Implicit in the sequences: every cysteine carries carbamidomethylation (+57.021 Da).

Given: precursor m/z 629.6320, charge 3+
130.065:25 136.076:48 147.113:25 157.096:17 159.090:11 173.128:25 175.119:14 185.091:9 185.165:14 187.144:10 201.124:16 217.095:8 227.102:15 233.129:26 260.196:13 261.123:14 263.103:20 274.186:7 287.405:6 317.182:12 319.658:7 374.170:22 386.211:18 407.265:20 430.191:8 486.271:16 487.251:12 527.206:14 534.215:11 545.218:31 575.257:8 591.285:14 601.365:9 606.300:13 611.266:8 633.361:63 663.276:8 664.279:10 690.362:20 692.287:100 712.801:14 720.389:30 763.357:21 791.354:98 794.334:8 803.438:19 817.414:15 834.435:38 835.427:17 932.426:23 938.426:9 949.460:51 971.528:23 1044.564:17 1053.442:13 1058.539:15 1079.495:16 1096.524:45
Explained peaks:
147.113	y1
260.196	y2
407.265	y3
633.361	y5
317.182	y5 2+
720.389	y6
834.435	y7
949.460	y8
1096.524	y9
430.191	b4
545.218	b5
692.287	b6
791.354	b7
938.426	b8
1053.442	b9
817.414	y7-NH3
932.426	y8-NH3
1079.495	y9-NH3
527.206	b5-H2O
763.357	a7
157.096	int. SP-CO
185.091	int. SP
227.102	int. PE
263.103	int. DF
374.170	int. PEF
487.251	int. PEFL
Plausible peptides:
1. KEGDDFVFDNSPEFLK (near certain)
PTMs: none | Chemical formula: C86H123N19O29 | Precursor error: +0.4 ppm | Bonds covered: 11 of 15 | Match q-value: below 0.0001 | Organism: Bacillus atrophaeus | Order not shown by the fragments: K1-D4, P12-E13

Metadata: Sampled organism(s): Bacillus atrophaeus ATCC 9372. Digestion was done with trypsin. MS/MS acquired on Q Exactive HF.